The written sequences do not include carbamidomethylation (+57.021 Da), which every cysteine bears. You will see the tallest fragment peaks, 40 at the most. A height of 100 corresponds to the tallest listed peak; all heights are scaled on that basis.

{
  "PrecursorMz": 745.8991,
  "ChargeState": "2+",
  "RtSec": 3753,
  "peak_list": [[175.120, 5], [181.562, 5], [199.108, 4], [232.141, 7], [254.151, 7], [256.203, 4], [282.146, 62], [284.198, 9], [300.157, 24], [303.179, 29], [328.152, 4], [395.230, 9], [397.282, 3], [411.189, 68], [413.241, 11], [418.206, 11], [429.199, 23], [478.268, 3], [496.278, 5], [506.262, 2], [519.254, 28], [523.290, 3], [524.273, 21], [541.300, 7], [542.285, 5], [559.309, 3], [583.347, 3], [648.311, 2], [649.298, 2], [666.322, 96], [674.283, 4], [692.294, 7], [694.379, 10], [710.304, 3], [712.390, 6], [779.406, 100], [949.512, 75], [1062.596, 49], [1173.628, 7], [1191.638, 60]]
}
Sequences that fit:
1. EK[Acetyl]ELK[Acetyl]IFTDAGR 0.90
Modified residues: acetylation on K2 and acetylation on K5 | Formula: C66H107N17O22 | Mass error: +4.0 ppm | Matched intensity: 92% | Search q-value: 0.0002 | Protein: DNA-directed RNA polymerase II subunit RPB2 (RPB2, P08518) | Species: Saccharomyces cerevisiae | Precursor neutral mass: 1489.784 Da | Residues whose order the peaks leave open: E1-K2
Fragment annotation:
175.120 y1
232.141 y2
256.203 LK[Acetyl]-CO internal
282.146 b2-H2O
284.198 LK[Acetyl] internal
300.157 b2
303.179 y3
397.282 LK[Acetyl]I internal
411.189 b3-H2O
413.241 b6^2
418.206 y4
429.199 b3
519.254 y5
523.290 y9-NH3^2
524.273 b4-H2O
542.285 b4
583.347 K[Acetyl]ELK[Acetyl] internal
648.311 y6-H2O
649.298 y6-NH3
666.322 y6
694.379 b5-H2O
712.390 b5
779.406 y7
949.512 y8
1062.596 y9
1173.628 y10-H2O
1191.638 y10

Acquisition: The sample analysed here came from Saccharomyces cerevisiae. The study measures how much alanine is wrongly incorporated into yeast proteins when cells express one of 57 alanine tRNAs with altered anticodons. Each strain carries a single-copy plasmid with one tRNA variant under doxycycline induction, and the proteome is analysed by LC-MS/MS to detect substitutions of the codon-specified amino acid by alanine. Experimental condition: material: cells; medium: medium lacking leucine and uracil. The digest was prepared with trypsin. For these measurements the instrument was Orbitrap Eclipse and fragmentation was done by HCD.